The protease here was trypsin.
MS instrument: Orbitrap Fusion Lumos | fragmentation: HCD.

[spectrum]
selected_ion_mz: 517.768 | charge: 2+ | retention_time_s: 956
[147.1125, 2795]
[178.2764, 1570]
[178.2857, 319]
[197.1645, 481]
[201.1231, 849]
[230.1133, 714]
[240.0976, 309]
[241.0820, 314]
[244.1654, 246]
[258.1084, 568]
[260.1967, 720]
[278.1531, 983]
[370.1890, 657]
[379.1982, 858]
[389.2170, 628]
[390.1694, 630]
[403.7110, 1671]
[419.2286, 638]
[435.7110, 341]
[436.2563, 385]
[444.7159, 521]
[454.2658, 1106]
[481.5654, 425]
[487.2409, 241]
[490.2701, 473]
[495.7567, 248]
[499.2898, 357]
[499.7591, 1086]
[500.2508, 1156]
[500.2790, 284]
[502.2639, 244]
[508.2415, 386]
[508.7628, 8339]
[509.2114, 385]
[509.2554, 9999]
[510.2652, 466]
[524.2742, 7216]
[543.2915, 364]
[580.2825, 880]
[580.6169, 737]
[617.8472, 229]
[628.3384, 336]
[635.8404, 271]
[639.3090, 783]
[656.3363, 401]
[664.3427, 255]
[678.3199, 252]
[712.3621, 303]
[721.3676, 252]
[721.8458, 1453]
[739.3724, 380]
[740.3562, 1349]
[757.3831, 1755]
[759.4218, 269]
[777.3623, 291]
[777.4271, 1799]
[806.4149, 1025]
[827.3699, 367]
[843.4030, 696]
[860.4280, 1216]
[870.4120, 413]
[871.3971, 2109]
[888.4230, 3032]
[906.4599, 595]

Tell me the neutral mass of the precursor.
M = (m/z − 1.00728) × 2 = 1033.521 Da.

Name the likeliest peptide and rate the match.
QELRETMK [very strong]

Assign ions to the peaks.
- 147.1125: y1
- 230.1133: a2
- 240.0976: b2-H2O
- 241.0820: b2-NH3
- 258.1084: b2
- 278.1531: y2
- 370.1890: b6-H2O^2
- 379.1982: y3
- 389.2170: y6^2
- 435.7110: b7-H2O^2
- 444.7159: b7^2
- 500.2790: LRET internal
- 508.2415: y4
- 508.7628: prec-H2O^2
- 509.2554: prec-NH3^2
- 510.2652: b4-NH3
- 628.3384: a5
- 639.3090: b5-NH3
- 656.3363: b5
- 664.3427: y5
- 739.3724: b6-H2O
- 740.3562: b6-NH3
- 757.3831: b6
- 759.4218: y6-H2O
- 777.4271: y6
- 860.4280: a7
- 870.4120: b7-H2O
- 871.3971: b7-NH3
- 888.4230: b7

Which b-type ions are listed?
b2, b5, b6 and b7.